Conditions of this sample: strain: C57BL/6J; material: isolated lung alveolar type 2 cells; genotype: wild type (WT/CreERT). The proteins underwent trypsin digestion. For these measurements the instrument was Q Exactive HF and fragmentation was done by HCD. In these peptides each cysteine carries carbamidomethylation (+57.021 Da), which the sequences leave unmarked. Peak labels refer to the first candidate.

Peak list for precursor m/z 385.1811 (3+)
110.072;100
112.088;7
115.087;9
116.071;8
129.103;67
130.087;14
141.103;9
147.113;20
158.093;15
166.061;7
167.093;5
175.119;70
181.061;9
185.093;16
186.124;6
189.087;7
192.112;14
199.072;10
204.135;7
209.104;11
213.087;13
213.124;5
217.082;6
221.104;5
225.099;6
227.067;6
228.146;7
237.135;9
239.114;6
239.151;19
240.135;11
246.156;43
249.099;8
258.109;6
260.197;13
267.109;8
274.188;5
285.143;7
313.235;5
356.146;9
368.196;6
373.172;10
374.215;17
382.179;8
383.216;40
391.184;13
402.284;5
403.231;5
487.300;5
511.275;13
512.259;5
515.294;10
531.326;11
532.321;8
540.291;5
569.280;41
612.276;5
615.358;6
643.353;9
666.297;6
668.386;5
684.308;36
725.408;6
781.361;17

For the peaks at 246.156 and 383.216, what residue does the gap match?
A residue mass of 137.059, that of histidine (H), matches the observed gap of 137.060.

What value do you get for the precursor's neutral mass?
1152.521 Da, which is the difference m/z − 1.00728 multiplied by 3.

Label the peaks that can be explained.
110.072: imm H; 112.088: imm R-NH3; 158.093: y1-NH3; 175.119: y1; 185.093: DP-CO internal; 192.112: y3²⁺; 209.104: HA internal; 213.087: DP internal; 228.146: y2-H2O; 239.114: EH-CO internal; 240.135: b2-H2O; 246.156: y2; 249.099: EH-H2O internal; 267.109: EH internal; 285.143: y5²⁺; 356.146: b3-NH3; 373.172: b3; 382.179: y7-H2O²⁺; 383.216: y3; 391.184: y7²⁺; 512.259: y4; 569.280: y5; 666.297: y6-H2O; 684.308: y6; 781.361: y7

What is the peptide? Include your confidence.
KEDPDGEHAR [near certain]

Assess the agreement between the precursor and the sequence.
m/z (calc) = 385.1793; error = +4.8 ppm.

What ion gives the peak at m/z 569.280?
The peak at m/z 569.280 is the ion y5, which here means the last 5 residues (GEHAR), charge 1+.

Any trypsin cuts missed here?
The peptide has 1, after K1.